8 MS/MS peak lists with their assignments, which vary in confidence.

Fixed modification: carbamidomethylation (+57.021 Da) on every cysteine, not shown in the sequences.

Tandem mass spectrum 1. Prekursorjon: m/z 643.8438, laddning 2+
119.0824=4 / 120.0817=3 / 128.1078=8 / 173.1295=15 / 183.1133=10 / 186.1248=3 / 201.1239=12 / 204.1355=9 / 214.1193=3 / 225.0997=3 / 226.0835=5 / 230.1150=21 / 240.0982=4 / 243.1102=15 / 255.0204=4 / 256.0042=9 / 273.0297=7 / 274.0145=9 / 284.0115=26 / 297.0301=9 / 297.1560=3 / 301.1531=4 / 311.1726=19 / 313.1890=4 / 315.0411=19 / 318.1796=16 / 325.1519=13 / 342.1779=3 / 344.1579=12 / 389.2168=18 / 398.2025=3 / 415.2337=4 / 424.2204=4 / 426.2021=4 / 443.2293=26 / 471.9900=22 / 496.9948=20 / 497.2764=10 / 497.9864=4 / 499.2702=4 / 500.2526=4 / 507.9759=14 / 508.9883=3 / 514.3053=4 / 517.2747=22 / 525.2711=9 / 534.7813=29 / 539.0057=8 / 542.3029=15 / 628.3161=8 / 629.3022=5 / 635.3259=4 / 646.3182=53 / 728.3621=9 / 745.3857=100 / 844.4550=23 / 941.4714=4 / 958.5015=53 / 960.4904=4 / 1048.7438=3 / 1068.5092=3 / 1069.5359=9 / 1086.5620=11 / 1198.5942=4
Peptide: VTQNVVQ(+0.98)QANGK (95%)
Modifications: deamidation on Q7
Taxon: Homo sapiens
Neutral mass: 1285.673 Da
Order not fixed by the main ion series: V1-T2, G11-K12
Fragment matches: a2+ at 173.13; b2-H2O+ at 183.11; y2-H2O+ at 186.12; b2+ at 201.12; y2+ at 204.14; internal NV at 214.12; internal TQ at 230.12; internal QN at 243.11; y3-NH3+ at 301.15; b3-H2O+ at 311.17; internal NVV at 313.19; y3+ at 318.18; internal QNV at 342.18; internal TQN at 344.16; y4+ at 389.22; a4+ at 415.23; b4-NH3+ at 426.20; b4+ at 443.23; y5-NH3+ at 500.25; a5+ at 514.31; y5+ at 517.27; b5-NH3+ at 525.27; b5+ at 542.30; y6-NH3+ at 629.30; precursor-NH3++ at 635.33; y6+ at 646.32; y7-NH3+ at 728.36; y7+ at 745.39; y8+ at 844.46; y9-NH3+ at 941.47; y9+ at 958.50; y10-NH3+ at 1069.54; y10+ at 1086.56

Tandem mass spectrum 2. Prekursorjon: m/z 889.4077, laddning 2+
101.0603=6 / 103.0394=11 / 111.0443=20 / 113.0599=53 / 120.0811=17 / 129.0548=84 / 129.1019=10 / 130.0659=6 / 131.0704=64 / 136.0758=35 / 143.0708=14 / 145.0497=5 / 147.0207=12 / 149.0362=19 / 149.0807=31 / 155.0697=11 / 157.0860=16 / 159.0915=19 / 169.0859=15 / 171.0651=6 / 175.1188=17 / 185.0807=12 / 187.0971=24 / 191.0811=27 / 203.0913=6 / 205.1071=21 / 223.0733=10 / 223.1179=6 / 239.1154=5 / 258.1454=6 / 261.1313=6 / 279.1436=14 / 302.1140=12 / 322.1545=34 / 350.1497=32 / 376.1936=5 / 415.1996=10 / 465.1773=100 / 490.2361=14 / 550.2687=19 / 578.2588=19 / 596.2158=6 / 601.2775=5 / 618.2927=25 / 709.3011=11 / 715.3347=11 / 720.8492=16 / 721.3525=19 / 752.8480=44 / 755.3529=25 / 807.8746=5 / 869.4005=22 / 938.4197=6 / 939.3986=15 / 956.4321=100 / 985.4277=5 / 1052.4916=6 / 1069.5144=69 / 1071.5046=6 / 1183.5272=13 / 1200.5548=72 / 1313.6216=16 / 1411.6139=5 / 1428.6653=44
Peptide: YWDIMISNHQNSNR (99%)
Modifications: none
Taxon: Homo sapiens
Neutral mass: 1776.801 Da
Order not fixed by the main ion series: S12-N13
Fragment matches: imm. Y at 136.08; imm. W at 159.09; y1+ at 175.12; internal WD at 302.11; a2+ at 322.15; b2+ at 350.15; y3+ at 376.19; internal WDI at 415.20; b3+ at 465.18; y4+ at 490.24; a4+ at 550.27; b4+ at 578.26; y5+ at 618.29; b5+ at 709.30; y6+ at 755.35; y13++ at 807.87; y7+ at 869.40; y8-H2O+ at 938.42; y8-NH3+ at 939.40; y8+ at 956.43; y9-NH3+ at 1052.49; y9+ at 1069.51; y10-NH3+ at 1183.53; y10+ at 1200.55; y12+ at 1428.67

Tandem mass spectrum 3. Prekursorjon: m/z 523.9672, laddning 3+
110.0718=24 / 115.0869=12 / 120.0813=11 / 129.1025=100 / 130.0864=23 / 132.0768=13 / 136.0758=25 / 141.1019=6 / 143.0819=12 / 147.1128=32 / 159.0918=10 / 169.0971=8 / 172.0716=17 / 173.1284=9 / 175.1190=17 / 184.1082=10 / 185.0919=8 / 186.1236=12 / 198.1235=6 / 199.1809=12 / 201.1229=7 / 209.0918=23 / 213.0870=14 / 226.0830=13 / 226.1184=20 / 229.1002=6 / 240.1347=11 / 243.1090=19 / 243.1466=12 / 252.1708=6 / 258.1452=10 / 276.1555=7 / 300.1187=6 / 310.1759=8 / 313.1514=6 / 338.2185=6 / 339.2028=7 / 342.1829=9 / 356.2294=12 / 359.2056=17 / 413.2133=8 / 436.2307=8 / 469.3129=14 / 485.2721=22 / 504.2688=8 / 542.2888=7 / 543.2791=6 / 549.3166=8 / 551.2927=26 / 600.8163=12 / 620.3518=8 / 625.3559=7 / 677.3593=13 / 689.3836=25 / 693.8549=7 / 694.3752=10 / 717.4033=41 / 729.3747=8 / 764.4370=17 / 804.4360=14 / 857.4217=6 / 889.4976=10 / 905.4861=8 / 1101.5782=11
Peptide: NKLIPDSIGKDIEK (99%)
Modifications: none
Taxon: Homo sapiens
Neutral mass: 1568.880 Da
Order not fixed by the main ion series: N1-K2, P5-D6, S7-I8, G9-K10, D11-I12
Fragment matches: y1-H2O+ at 129.10; y1-NH3+ at 130.09; y1+ at 147.11; b2-NH3+ at 226.12; b2+ at 243.15; y2-H2O+ at 258.15; y2+ at 276.16; internal PDS at 300.12; b3-H2O+ at 338.22; b3-NH3+ at 339.20; b3+ at 356.23; b4+ at 469.31; y4+ at 504.27; y10-H2O++ at 542.29; y10++ at 551.29; y6+ at 689.38; y8+ at 889.50; y10+ at 1101.58

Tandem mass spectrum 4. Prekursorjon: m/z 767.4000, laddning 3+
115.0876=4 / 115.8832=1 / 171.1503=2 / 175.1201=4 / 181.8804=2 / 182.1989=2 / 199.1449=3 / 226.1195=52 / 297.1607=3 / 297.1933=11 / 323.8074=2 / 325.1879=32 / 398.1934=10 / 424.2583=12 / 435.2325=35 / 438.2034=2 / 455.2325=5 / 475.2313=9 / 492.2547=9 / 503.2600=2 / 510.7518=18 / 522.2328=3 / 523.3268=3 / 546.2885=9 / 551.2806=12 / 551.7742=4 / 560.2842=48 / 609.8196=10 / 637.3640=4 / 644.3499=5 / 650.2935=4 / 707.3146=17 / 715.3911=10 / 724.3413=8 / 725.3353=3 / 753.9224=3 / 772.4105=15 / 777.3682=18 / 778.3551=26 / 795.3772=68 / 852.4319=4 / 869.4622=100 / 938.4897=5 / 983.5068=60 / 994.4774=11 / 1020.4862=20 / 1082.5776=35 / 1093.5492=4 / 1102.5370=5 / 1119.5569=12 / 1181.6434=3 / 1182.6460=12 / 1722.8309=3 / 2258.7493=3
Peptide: QPANQNAAPQVVVNPGANQNLR (90%); else PQANQNAAPQVVVNPGANQNLR (5%)
The order of two neighbouring residues is in doubt.
Modifications: none
Taxon: Homo sapiens
Neutral mass: 2299.178 Da
Order not fixed by the main ion series: Q1-P2, N4-A7, P9-Q10, N18-L21
Fragment matches (best match): internal VV-CO at 171.15; y1+ at 175.12; internal VV at 199.14; b2+ at 226.12; b3+ at 297.16; internal PQV at 325.19; internal PQVV at 424.26; y8++ at 435.23; y9++ at 492.25; b5-NH3+ at 522.23; internal PQVVV at 523.33; y5+ at 644.35; b7-NH3+ at 707.31; y6+ at 715.39; b7+ at 724.34; y7+ at 772.41; b8-H2O+ at 777.37; b8-NH3+ at 778.36; b8+ at 795.38; y8-NH3+ at 852.43; y8+ at 869.46; y9+ at 983.51; b10+ at 1020.49; y10+ at 1082.58; b11-NH3+ at 1102.54; b11+ at 1119.56; y11+ at 1181.64

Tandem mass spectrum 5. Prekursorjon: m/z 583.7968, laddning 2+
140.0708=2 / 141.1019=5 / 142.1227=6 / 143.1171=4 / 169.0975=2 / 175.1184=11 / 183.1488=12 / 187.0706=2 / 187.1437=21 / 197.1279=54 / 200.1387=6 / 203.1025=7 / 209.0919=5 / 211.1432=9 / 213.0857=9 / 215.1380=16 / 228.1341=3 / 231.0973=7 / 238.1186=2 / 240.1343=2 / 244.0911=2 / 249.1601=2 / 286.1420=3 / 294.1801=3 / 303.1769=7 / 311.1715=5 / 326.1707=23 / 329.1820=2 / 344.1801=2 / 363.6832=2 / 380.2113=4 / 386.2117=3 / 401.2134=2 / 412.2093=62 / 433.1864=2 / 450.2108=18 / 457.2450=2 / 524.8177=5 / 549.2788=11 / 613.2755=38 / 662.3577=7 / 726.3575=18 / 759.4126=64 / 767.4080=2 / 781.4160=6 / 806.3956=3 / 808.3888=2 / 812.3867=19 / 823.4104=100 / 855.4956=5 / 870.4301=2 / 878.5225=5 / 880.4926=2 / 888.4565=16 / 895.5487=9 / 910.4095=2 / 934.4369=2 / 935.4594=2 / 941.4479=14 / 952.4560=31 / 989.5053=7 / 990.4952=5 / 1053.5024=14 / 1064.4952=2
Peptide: ITEPLYM(+15.99)QR (99%)
Modifications: oxidation on M7
Taxon: Homo sapiens
Neutral mass: 1165.579 Da
Order not fixed by the main ion series: none
Fragment matches: y1+ at 175.12; internal PL-CO at 183.15; a2+ at 187.14; b2-H2O+ at 197.13; internal TE-CO at 203.10; internal PL at 211.14; internal TE-H2O at 213.09; b2+ at 215.14; internal TE at 231.10; y2+ at 303.18; b3-H2O+ at 326.17; b3+ at 344.18; y5++ at 363.68; y6-CH4SO++ at 380.21; y3-CH4SO+ at 386.21; y6++ at 412.21; y3-NH3+ at 433.19; y3+ at 450.21; y4-CH4SO+ at 549.28; y4+ at 613.28; y5-CH4SO+ at 662.36; y5+ at 726.36; y6-CH4SO+ at 759.41; y6+ at 823.41; y7-CH4SO+ at 888.46; y7-H2O+ at 934.44; y7+ at 952.46; y8-CH4SO+ at 989.51; y8+ at 1053.50

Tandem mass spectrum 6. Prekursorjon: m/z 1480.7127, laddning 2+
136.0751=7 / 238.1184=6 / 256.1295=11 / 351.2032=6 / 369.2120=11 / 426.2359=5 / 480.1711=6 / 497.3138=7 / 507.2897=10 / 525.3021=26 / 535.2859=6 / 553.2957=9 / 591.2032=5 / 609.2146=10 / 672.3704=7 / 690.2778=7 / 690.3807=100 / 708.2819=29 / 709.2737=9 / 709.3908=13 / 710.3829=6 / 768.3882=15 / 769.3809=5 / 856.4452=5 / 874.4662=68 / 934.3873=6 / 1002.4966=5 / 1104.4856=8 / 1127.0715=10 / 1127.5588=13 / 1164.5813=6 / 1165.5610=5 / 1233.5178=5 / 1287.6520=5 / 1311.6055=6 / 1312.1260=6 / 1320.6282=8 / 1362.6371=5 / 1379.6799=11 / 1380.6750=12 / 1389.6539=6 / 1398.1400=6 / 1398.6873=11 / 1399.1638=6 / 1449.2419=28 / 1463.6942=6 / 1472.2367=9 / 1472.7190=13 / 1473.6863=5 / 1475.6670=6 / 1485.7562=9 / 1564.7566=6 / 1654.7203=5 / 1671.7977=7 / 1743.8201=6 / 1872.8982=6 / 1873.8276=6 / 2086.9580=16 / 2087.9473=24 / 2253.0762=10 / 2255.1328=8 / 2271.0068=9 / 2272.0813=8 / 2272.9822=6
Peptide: VDSGGYEPEGLENKPVAESQPSPGTLGVF (90%)
Modifications: none
Taxon: Homo sapiens
Neutral mass: 2959.411 Da
Order not fixed by the main ion series: V1-E7, P8-E9, G10-L11, N13-K14, P15-V16, A17-Q20, P21-S22, P23-F29
Fragment matches: imm. Y at 136.08; internal PGT-H2O at 238.12; internal PGT at 256.13; internal PGTL at 369.21; internal PGTLG at 426.24; internal PGTLGV at 525.30; internal PSPGTL at 553.30; y7-H2O+ at 672.37; b7-H2O+ at 690.28; y7+ at 690.38; b7+ at 708.28; y9-H2O+ at 856.45; y9+ at 874.47; b9+ at 934.39; b11+ at 1104.49; y22++ at 1127.07; b12+ at 1233.52; b26-NH3++ at 1311.61; b28-NH3++ at 1389.65; b14+ at 1475.67; y15+ at 1485.76; b16+ at 1671.80; b20+ at 2086.96; b20+ isotope at 2087.95

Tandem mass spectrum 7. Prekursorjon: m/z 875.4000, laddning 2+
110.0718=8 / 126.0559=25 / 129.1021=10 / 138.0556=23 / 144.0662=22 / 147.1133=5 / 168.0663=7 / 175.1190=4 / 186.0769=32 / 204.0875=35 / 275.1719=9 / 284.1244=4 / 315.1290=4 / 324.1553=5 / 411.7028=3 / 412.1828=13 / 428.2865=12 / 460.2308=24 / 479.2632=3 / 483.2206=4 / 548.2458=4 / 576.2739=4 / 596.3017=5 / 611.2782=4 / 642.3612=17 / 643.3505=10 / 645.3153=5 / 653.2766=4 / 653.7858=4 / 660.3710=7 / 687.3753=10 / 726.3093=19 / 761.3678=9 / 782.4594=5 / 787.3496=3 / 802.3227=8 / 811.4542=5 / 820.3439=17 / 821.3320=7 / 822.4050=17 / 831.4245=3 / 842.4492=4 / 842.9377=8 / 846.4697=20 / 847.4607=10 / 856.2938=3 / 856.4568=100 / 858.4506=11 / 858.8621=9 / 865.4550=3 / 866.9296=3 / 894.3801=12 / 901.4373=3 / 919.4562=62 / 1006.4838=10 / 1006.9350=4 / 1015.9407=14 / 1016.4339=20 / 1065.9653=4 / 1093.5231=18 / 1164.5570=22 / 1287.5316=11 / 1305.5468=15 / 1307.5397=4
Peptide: (+43.01)-Q(+0.98)AQDVASSPPESSFQK (60%); else (+43.01)-QAQ(+0.98)DVASSPPESSFQK (35%); else (+43.01)-QAQDVASSPPESSFQK isolated at M+1 (5%)
Taxon: Homo sapiens
Neutral mass: 1748.785 Da
Fragment matches (best match): y1-H2O+ at 129.10; y1+ at 147.11; y2+ at 275.17; internal AQD at 315.13; internal PPE at 324.16; y8++ at 460.23; y5+ at 596.30; b7-H2O+ at 726.31; y7+ at 822.41; y8-H2O+ at 901.44; y8+ at 919.46; y9+ at 1006.48; y10+ at 1093.52; y11+ at 1164.56

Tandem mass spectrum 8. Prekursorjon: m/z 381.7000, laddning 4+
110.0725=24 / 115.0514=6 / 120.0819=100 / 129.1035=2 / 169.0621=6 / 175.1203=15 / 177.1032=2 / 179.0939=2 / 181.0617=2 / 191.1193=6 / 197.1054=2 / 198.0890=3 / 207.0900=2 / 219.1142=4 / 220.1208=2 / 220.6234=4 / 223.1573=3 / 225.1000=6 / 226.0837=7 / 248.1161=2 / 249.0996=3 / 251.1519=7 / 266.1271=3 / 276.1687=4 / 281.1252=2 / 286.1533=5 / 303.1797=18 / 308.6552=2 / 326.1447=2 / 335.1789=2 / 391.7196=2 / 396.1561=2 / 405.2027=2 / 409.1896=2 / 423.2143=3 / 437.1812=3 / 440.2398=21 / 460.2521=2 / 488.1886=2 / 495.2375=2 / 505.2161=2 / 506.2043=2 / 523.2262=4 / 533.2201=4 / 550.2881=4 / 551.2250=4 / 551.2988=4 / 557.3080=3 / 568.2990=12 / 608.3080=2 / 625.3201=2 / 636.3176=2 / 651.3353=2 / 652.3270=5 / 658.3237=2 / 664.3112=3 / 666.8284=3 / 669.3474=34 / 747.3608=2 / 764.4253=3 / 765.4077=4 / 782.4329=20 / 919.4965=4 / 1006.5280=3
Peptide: (+42.01)-FTQVSHLTQHQR (99%)
Modifications: acetylation on the N-terminus
Taxon: Homo sapiens
Neutral mass: 1522.771 Da
Order not fixed by the main ion series: F1-V4
Fragment matches: imm. H at 110.07; imm. F at 120.08; y1+ at 175.12; internal SH-CO at 197.11; internal SH-H2O at 207.09; y3++ at 220.62; internal HL-CO at 223.16; internal SH at 225.10; internal HL at 251.15; internal QH at 266.13; y2-NH3+ at 286.15; y2+ at 303.18; y5++ at 335.18; y6++ at 391.72; y3-NH3+ at 423.21; y3+ at 440.24; y7++ at 460.25; internal TQHQ at 495.24; y4-H2O+ at 550.29; y4+ at 568.30; y5-H2O+ at 651.34; y5-NH3+ at 652.33; b11-NH3++ at 666.83; y5+ at 669.35; y6-H2O+ at 764.43; y6-NH3+ at 765.41; y6+ at 782.43; y7+ at 919.50; y8+ at 1006.53

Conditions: Sampled organism(s): Homo sapiens. Fragmentation was done with HCD.